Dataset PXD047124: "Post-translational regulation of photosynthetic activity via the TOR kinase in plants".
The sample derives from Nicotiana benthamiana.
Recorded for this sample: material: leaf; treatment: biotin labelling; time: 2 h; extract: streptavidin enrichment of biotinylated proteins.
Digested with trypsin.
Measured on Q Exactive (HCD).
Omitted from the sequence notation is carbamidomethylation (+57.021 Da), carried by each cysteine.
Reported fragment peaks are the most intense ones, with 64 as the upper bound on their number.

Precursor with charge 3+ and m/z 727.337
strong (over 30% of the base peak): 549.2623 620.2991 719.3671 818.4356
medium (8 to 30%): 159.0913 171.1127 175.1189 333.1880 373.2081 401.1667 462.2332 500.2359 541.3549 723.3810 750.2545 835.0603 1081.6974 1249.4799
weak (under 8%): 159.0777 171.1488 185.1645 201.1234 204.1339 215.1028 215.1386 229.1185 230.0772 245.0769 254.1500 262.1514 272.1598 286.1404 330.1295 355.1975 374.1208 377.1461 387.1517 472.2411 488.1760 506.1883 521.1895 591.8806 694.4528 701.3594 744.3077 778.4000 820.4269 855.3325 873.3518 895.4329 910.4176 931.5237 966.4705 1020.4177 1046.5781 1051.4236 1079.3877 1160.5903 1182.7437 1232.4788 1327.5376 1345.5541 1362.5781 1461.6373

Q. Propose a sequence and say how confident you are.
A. GIDDVDEEFNDLVVASEASR (secure)

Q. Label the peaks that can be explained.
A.
mz,ion
159.0777,AS internal
171.1127,b2+
175.1189,y1+
201.1234,ID-CO internal
215.1028,DV internal
229.1185,ID internal
230.0772,ND internal
245.0769,DE internal
262.1514,y2+
286.1404,b3+
330.1295,DDV internal
333.1880,y3+
374.1208,DEE internal
377.1461,FND internal
401.1667,b4+
462.2332,y4+
472.2411,a5+
500.2359,b5+
506.1883,EFND internal
521.1895,DEEF internal
549.2623,y5+
620.2991,y6+
701.3594,y7-H2O+
719.3671,y7+
744.3077,b7+
818.4356,y8+
855.3325,b8-H2O+
873.3518,b8+
931.5237,y9+
1020.4177,b9+
1160.5903,y11+
1249.4799,b11+
1345.5541,b12-NH3+
1362.5781,b12+
1461.6373,b13+